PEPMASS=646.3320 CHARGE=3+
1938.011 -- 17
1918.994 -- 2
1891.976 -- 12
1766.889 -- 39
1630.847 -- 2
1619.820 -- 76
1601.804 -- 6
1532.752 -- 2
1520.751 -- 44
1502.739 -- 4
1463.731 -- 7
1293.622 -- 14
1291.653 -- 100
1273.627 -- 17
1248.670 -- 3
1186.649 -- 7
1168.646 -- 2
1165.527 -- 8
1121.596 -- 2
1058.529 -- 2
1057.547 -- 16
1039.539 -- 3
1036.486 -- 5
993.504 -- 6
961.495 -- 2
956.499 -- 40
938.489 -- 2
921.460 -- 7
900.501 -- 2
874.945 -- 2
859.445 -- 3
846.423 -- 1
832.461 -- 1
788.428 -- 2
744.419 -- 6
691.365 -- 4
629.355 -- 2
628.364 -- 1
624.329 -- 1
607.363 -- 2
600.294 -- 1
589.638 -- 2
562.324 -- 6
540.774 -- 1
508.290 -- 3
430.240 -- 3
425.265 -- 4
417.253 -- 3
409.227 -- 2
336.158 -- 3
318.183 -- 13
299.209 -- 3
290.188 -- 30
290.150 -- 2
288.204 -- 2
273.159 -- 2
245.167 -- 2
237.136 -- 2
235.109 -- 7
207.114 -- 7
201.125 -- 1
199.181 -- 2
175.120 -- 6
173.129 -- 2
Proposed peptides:
1. (+57.02)-IFVGGIKEDTEEHHLR [45%]
2. (+57.02)-LFVGGIKEDTEEHHLR [45%]
3. another sequence or form [10%]
The sequence fits with Ile and with Leu.
What each peak is for the leading candidate: y1 = 175.120; y2 = 288.204; a2 = 290.188; GIK internal = 299.209; b2 = 318.183; b3 = 417.253; y3 = 425.265; y4 = 562.324; y15+++ = 589.638; y5 = 691.365; y15-H2O++ = 874.945; y7 = 921.460; y8 = 1036.486; y9 = 1165.527; y10 = 1293.622; y12 = 1463.731; y13-H2O = 1502.739; y13 = 1520.751; y14-H2O = 1601.804; y14 = 1619.820; y15 = 1766.889

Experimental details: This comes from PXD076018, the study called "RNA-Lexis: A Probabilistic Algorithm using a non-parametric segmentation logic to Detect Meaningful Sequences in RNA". Species of origin: Homo sapiens. Proteolytic enzyme: trypsin. Measurements were performed with Orbitrap Exploris 480 as the instrument. Fragments with a clear isotope pattern were recalculated as singly charged ions.